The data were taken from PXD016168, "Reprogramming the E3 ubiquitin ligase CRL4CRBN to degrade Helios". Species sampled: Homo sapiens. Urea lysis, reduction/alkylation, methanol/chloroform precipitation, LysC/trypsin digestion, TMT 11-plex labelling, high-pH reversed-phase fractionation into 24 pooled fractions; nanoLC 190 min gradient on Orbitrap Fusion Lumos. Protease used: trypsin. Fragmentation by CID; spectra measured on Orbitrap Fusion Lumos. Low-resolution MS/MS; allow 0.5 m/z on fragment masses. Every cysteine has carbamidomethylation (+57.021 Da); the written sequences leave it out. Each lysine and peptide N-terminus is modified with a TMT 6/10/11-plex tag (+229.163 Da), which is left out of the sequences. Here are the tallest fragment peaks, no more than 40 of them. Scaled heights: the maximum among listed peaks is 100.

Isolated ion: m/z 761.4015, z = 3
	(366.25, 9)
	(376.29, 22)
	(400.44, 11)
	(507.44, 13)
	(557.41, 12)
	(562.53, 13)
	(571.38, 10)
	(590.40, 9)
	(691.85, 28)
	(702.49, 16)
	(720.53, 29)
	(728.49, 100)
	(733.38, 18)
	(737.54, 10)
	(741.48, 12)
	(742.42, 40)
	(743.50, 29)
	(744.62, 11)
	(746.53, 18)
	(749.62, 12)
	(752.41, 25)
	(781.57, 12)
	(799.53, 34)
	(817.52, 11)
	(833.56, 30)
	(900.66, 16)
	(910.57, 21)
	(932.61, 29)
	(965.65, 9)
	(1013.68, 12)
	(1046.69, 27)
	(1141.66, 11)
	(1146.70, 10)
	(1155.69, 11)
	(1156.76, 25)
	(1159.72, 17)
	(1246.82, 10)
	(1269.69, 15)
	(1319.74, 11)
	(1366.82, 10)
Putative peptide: unidentified